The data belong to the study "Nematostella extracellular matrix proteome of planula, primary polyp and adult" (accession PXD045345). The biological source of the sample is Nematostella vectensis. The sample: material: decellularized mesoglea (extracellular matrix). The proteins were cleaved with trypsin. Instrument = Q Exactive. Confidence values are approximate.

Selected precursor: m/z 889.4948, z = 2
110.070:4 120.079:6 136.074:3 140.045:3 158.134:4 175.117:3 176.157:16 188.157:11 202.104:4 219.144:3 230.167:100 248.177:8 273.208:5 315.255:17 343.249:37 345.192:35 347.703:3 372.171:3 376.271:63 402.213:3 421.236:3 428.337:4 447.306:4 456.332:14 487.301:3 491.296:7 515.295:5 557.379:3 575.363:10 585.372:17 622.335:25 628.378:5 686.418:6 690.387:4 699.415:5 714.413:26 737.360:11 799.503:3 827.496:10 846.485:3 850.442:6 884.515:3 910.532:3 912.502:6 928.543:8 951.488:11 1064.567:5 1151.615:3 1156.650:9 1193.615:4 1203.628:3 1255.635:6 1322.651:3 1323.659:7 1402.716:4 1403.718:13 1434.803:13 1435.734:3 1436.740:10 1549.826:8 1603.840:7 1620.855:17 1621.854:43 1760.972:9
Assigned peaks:
ion	m/z
y1	376.271
y2	491.296
y3	622.335
y4	737.360
y5	850.442
y6	951.488
y7	1064.567
y8	1193.615
y9	1322.651
y10	1435.734
b1	343.249
b2	456.332
b3	585.372
b4	714.413
b5	827.496
b6	928.543
b8	1156.650
b10	1402.716
b6-H2O	910.532
a1	315.255
a2	428.337
a3	557.379
a4	686.418
a5	799.503
int LEE	372.171
intact tag	230.167
Possible sequences:
  (tmt)-LLEEITLDMDK(tmt) | 90%
Precursor mass error: -11.2 ppm | Intensity explained: 57% | Protein's organism: Nematostella vectensis | Residues whose order the peaks leave open: none